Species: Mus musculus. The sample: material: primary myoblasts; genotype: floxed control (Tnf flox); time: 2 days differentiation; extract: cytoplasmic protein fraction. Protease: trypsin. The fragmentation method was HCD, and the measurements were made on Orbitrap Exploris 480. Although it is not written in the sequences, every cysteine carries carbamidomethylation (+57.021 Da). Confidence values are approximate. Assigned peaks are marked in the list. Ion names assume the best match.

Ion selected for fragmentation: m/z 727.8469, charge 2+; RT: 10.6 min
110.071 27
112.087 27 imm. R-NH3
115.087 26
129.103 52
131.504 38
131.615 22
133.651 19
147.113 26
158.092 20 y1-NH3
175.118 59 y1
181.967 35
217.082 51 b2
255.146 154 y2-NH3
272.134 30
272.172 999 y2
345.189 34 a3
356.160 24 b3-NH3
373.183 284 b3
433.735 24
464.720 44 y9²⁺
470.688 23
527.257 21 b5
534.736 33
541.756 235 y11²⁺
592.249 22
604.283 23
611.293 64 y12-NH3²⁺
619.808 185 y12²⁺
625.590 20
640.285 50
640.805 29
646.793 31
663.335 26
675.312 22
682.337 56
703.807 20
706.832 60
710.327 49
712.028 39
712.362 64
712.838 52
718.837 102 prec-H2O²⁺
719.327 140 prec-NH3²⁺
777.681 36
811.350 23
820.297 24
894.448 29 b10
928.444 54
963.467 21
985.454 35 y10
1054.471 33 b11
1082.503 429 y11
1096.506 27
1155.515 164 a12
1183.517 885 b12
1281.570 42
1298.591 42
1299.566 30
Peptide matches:
#1 SERPGPGGGVCEPR (confidence 0.99)
Mods: only the fixed ones
Formula: C58H95N21O21S
Precursor mass error: +4.1 ppm
Cleavages seen: 8 of 13
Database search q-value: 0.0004
From protein: Cytokine receptor-like factor 1 (Crlf1, Q9JM58)
Position in protein: 344-357
Precursor neutral mass: 1453.679 Da